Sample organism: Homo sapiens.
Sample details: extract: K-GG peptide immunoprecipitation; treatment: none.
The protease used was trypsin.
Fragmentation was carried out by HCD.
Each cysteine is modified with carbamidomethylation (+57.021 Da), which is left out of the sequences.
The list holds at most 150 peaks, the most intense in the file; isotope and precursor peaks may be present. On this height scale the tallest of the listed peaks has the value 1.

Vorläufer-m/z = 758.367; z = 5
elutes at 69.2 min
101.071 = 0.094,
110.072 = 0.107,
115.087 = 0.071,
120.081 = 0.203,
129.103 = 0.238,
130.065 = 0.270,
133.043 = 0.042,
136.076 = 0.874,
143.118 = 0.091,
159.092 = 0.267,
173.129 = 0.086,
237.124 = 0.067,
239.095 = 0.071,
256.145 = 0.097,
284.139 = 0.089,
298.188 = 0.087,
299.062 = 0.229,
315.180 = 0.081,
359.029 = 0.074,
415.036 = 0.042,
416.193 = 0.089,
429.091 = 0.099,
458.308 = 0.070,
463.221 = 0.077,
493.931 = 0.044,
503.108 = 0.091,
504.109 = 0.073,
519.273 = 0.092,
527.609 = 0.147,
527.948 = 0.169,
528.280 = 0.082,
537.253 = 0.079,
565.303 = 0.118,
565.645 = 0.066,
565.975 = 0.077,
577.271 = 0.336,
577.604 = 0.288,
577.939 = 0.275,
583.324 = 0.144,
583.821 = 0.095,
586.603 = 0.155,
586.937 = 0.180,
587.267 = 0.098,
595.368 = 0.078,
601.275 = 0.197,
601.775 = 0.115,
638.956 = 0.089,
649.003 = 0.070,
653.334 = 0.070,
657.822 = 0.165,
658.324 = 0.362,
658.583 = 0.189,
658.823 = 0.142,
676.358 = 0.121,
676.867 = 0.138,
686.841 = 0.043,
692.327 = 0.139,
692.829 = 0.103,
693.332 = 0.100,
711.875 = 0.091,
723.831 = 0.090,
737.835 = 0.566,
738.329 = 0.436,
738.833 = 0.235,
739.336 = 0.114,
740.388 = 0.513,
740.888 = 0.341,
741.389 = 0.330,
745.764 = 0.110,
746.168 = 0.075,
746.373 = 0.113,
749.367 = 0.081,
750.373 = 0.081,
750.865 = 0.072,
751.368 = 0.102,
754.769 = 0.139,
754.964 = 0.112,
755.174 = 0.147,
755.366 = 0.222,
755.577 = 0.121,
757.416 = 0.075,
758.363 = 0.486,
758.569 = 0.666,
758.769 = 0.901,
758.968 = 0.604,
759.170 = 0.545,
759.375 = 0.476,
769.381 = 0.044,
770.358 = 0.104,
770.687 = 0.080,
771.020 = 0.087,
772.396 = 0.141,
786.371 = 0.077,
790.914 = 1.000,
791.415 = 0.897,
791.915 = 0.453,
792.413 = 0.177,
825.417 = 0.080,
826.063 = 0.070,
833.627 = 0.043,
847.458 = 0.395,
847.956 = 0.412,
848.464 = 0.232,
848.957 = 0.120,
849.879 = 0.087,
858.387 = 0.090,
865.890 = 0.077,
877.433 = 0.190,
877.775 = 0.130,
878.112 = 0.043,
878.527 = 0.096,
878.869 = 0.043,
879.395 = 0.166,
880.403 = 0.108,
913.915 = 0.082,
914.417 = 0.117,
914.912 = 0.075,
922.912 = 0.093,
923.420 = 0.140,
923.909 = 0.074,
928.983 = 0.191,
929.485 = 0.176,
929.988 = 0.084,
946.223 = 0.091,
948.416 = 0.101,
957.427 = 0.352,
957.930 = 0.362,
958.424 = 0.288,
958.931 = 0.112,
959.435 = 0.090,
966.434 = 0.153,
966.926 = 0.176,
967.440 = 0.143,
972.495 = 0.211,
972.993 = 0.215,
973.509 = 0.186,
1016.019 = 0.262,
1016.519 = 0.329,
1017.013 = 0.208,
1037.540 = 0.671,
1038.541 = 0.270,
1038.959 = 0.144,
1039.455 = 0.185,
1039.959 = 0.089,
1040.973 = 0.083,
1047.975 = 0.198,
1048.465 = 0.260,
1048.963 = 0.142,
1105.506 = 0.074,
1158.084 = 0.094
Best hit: LRQENM[Oxidation]HFEICPWSSYLTGAWKPDTEHAVIR (0.99)
Modified residues: oxidation on M6
Formula: C169H251N47O49S2
Calculated monoisotopic mass: 3786.8035 Da
Share of listed intensity explained: 55%
Bonds covered: 17 of 30
Source protein: Adenosine deaminase (ADA, P00813)
Location: 252-282
Species: Homo sapiens
Observed mass: 3786.799 Da
Annotated peaks: imm. Q at 101.071 | imm. H at 110.072 | imm. F at 120.081 | imm. C(cam) at 133.043 | imm. Y at 136.076 | imm. W at 159.092 | PW-28 internal at 256.145 | PW internal at 284.139 | y5(2+) at 298.188 | WK internal at 315.180 | TGAW internal at 416.193 | y4 at 458.308 | b7(2+) at 463.221 | y13(3+) at 493.931 | y9(2+) at 519.273 | y14(3+) at 527.609 | y14(3+) iso1 at 527.948 | y14(3+) iso2 at 528.280 | y15(3+) at 565.303 | y10(2+) at 583.324 | y10(2+) iso1 at 583.821 | b13(3+) at 586.603 | b13(3+) iso1 at 586.937 | b13(3+) iso2 at 587.267 | y5 at 595.368 | b9(2+) at 601.275 | b9(2+) iso1 at 601.775 | b10(2+) at 657.822 | y11(2+) at 676.358 | y12(2+) at 711.875 | b11(2+) at 737.835 | y13(2+) at 740.388 | y13(2+) iso1 at 740.888 | y13(2+) iso2 at 741.389 | parent-18(5+) at 754.769 | parent-17(5+) at 754.964 | b18(3+) at 770.358 | b18(3+) iso1 at 770.687 | b18(3+) iso2 at 771.020 | b12(2+) at 786.371 | y14(2+) at 790.914 | y14(2+) iso1 at 791.415 | y14(2+) iso2 at 791.915 | y14(2+) iso3 at 792.413 | y21(3+) at 825.417 | y15(2+) at 847.458 | y15(2+) iso1 at 847.956 | y15(2+) iso2 at 848.464 | b13(2+) at 879.395 | b14-18(2+) at 913.915 | b14-17(2+) at 914.417 | b14-17(2+) iso1 at 914.912 | b14(2+) at 922.912 | b14(2+) iso1 at 923.420 | y16(2+) at 928.983 | y16(2+) iso1 at 929.485 | y16(2+) iso2 at 929.988 | b15-18(2+) at 957.427 | b15-18(2+) iso1 at 957.930 | b15-18(2+) iso2 at 958.424 | b15-18(2+) iso3 at 958.931 | b15(2+) at 966.434 | y17(2+) at 972.495 | y17(2+) iso1 at 972.993 | y18(2+) at 1016.019 | y18(2+) iso1 at 1016.519 | y18(2+) iso2 at 1017.013 | y9 at 1037.540 | y9 iso1 at 1038.541 | b16-18(2+) at 1038.959 | b16-18(2+) iso1 at 1039.455 | b16-18(2+) iso2 at 1039.959 | b16(2+) at 1047.975